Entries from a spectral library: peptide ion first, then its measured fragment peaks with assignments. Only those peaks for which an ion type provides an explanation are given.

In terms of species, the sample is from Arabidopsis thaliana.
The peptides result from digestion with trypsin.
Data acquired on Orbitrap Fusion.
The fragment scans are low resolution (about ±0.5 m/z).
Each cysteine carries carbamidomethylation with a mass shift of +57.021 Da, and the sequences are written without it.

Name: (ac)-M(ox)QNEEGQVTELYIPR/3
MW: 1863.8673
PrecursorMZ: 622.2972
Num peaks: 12
136.22 507 Imm-Y
175.23 479 y1
190.16 784 b1
272.27 601 y2
385.33 682 y3
548.48 999 y4
616.54 474 parent-18^3
661.50 678 y5
790.55 577 y6
791.59 371 y6 13C
829.67 377 y14-18^2
891.58 878 y7
Match confidence: 0.99

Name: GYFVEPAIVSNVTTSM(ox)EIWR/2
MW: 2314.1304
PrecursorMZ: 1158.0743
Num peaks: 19
175.07 594 y1
204.15 427 b2-17
368.24 999 b3
467.27 377 b4
568.31 429 a5
675.19 484 b6-18
764.18 366 b7
837.54 444 y6
860.64 959 y15^2
938.48 381 y7
1039.39 843 y8 or y18-18^2
1149.18 926 parent-18^2
1252.88 524 y10
1339.78 807 y11
1359.94 400 b13-18
1438.77 922 y12
1439.84 528 y12 13C
1719.96 629 y15
1720.99 600 y15 13C
Match confidence: 0.99

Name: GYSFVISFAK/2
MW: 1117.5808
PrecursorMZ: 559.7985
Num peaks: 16
120.26 262 Imm-F
136.11 521 Imm-Y
193.21 999 a2
201.21 212 y2-17
221.11 288 b2
308.20 161 b3
365.27 127 y3
452.37 276 y4
550.81 235 parent-18^2
565.39 418 y5
566.43 170 y5 13C
664.50 465 y6
665.49 228 y6 13C
811.53 246 y7
898.57 542 y8
899.54 358 y8 13C
Match confidence: 0.99

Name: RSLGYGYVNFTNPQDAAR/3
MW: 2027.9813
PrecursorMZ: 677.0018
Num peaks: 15
120.27 498 Imm-F
129.17 835 a1
136.18 999 Imm-Y
175.21 713 y1
216.21 479 a2
228.15 592 y2-18
329.30 736 a3
432.36 604 y4
579.46 797 b10^2
771.48 673 y7
797.51 896 b7
798.43 570 b7 13C
872.52 524 y8
896.52 706 b8
1010.53 525 b9
Match confidence: 0.99